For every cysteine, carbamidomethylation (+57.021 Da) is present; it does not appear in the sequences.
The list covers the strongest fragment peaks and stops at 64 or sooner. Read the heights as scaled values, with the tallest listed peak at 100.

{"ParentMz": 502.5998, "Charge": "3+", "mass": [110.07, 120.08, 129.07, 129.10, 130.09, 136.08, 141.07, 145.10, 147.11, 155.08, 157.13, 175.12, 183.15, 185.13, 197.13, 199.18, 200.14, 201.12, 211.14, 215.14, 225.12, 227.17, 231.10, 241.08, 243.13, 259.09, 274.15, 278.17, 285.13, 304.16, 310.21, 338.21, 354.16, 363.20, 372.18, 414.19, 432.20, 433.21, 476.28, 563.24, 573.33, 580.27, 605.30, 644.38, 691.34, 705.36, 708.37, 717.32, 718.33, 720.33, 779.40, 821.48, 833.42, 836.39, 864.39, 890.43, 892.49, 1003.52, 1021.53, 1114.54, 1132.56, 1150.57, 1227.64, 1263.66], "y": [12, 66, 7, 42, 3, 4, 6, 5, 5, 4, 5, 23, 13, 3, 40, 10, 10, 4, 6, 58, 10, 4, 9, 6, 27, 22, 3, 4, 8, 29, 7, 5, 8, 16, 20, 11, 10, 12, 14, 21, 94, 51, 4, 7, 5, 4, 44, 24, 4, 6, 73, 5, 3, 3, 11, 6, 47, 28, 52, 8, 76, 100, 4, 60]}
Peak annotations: y1 +R = 175.12; y2 +E = 304.16; y3 +E = 433.21; y4 +F = 580.27; y5 +K = 708.37; y6 +A = 779.40; y7 +I = 892.49; y8 +E = 1021.53; y9 +E = 1150.57; y10 +I = 1263.66; b2 +EL = 243.13; y4-NH3 = 563.24; y5-NH3 = 691.34; y8-H2O = 1003.52; y9-H2O = 1132.56; b2-H2O = 225.12; b3-H2O = 338.21; a2 = 215.14; int. IA-CO = 157.13; int. IA = 185.13; int. LI-CO = 199.18; int. AK = 200.14; int. LI = 227.17; int. EE-CO = 231.10; int. EE-H2O = 241.08; int. EE = 259.09; int. IEE-H2O = 354.16; int. IEE = 372.18; immonium F = 120.08
Peptide call: ELIEEIAKFEER, very strong, 99%
Modifications: none; Calculated monoisotopic mass: 1504.7773 Da; Matched intensity: 68%; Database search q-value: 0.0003; Taxon: Nematostella vectensis; Precursor neutral mass: 1504.778 Da; Residues whose order the peaks leave open: E1-L2

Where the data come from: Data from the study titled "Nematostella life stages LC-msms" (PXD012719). The analysed material came from Nematostella vectensis. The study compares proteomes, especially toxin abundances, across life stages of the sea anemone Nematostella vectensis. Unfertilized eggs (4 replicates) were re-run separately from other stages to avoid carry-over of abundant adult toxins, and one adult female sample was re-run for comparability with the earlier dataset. The peptides result from digestion with trypsin. The instrument used was Q Exactive. Multiply charged fragments may be listed at their singly charged m/z, since the data were charge-deconvoluted.